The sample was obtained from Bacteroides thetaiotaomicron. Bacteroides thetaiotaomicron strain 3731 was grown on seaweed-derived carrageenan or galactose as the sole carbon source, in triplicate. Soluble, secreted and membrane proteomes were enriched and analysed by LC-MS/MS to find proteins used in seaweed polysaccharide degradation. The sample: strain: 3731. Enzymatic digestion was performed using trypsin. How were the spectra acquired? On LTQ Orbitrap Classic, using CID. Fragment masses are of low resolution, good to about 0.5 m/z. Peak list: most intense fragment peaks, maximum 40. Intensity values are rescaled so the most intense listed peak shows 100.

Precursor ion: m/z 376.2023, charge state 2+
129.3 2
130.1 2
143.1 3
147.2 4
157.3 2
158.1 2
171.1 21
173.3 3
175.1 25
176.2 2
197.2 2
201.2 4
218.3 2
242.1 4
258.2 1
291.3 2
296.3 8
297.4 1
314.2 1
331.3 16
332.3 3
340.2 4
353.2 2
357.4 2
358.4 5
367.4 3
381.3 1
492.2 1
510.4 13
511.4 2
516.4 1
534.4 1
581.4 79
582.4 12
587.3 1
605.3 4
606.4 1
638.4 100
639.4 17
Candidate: LGAEYAK (almost certain)
Elemental formula: C34H54N8O11
Calculated mass: 750.3912 Da
Intensity explained: 75%
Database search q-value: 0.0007
Precursor neutral mass: 750.390 Da
Order taken from the database: E4-Y5
Annotation: 143.1 a_2 | 147.2 y_1 | 171.1 b_2 | 201.2 y_2-NH3 | 218.3 y_2 | 242.1 b_3 | 353.2 b_4-H2O | 367.4 parent-H2O++ | 510.4 y_4 | 511.4 y_4 isotope | 581.4 y_5 | 582.4 y_5 isotope | 605.3 b_6 | 606.4 b_6 isotope | 638.4 y_6 | 639.4 y_6 isotope